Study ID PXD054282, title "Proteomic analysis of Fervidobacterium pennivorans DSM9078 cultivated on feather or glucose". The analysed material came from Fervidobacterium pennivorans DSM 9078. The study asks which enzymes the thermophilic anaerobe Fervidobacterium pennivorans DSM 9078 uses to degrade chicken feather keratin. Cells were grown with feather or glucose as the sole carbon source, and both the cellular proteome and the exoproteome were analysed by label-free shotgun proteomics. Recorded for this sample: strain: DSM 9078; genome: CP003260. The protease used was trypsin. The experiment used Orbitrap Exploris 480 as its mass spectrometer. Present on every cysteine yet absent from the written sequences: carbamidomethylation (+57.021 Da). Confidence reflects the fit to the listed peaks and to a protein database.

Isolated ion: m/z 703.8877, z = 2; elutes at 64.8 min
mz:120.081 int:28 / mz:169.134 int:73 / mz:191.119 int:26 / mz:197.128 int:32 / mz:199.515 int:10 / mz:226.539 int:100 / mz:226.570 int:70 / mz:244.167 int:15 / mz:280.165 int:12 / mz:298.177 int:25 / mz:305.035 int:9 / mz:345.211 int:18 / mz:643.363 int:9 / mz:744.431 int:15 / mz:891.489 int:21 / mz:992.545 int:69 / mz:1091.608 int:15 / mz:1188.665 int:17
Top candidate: FAPVTFTAQVTPK (0.99)
Modifications: none
Calculated mass: 1405.7606 Da
Mass error: +0.2 ppm
Intensity explained: 46%
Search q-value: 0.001
Organism: Fervidobacterium pennivorans
Precursor neutral mass: 1405.761 Da
Order taken from the database: F1-A2, T7-V10, P12-K13
Fragment annotation: y2 (244.167), y3 (345.211), y7 (744.431), y8 (891.489), y9 (992.545), y10 (1091.608), y11 (1188.665), a2 (191.119), int PVT-H2O (280.165), int PVT (298.177), immonium F (120.081)